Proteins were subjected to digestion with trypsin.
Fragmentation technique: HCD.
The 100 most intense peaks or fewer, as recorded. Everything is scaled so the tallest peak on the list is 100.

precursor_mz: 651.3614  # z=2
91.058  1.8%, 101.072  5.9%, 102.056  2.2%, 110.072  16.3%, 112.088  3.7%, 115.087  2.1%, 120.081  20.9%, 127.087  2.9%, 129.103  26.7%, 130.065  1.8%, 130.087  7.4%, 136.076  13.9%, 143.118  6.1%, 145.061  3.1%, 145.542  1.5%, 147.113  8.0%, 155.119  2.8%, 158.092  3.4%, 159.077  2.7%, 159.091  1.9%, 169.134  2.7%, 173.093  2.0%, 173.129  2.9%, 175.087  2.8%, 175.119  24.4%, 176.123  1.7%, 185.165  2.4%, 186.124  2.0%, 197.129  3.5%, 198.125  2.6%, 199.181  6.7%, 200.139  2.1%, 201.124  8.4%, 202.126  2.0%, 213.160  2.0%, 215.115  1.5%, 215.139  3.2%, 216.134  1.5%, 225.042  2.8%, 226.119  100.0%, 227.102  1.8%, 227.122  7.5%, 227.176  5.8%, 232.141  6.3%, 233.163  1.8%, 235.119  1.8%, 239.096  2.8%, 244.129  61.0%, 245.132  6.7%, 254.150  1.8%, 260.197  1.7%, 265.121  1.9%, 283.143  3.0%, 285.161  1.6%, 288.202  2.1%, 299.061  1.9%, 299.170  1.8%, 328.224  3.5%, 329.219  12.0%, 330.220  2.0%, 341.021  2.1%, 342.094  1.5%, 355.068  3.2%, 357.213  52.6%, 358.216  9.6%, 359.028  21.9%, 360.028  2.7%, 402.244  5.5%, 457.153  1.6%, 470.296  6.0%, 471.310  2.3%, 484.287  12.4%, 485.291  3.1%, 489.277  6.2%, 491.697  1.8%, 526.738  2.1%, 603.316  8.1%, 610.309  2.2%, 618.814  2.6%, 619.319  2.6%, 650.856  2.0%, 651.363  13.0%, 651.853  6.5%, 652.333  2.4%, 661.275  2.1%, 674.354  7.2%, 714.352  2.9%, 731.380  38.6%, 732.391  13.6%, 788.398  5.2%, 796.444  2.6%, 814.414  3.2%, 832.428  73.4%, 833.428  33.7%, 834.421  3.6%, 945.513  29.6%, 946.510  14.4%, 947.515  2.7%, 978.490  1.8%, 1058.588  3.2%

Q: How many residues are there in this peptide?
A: 13 residues.

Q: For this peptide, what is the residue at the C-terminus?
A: R (arginine).

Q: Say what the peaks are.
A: y1 at 175.119, y2 at 232.141, y4 at 402.244, y5 at 489.277, y6 at 603.316, y7 at 674.354, y8 at 731.380, y9 at 832.428, y10 at 945.513, y11 at 1058.588, b1 at 145.061, b2 at 244.129, b3 at 357.213, b4 at 470.296, y1-NH3 at 158.092, y2-NH3 at 215.115, y8-NH3 at 714.352, y9-H2O at 814.414, b2-H2O at 226.119, a2 at 216.134, a3 at 329.219, prec^2 at 651.363, TG internal at 159.077, VL-CO internal at 185.165, IT-H2O internal at 197.129, LI-CO internal at 199.181, VL internal at 213.160, IT internal at 215.139, LI internal at 227.176, LIT internal at 328.224, imm R-NH3 at 112.088, y1 iso1 at 176.123, b2-H2O iso1 at 227.122, b2 iso1 at 245.132, a3 iso1 at 330.220, b3 iso1 at 358.216, y9 iso1 at 833.428, y10 iso1 at 946.510, y10 iso2 at 947.515

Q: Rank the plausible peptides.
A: (carb)-TVLITGANSGLGR (0.99)

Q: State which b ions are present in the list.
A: b1, b2, b3 and b4.

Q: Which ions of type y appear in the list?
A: y1, y2, y4, y5, y6, y7, y8, y9, y10 and y11.

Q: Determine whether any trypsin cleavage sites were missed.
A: None were missed.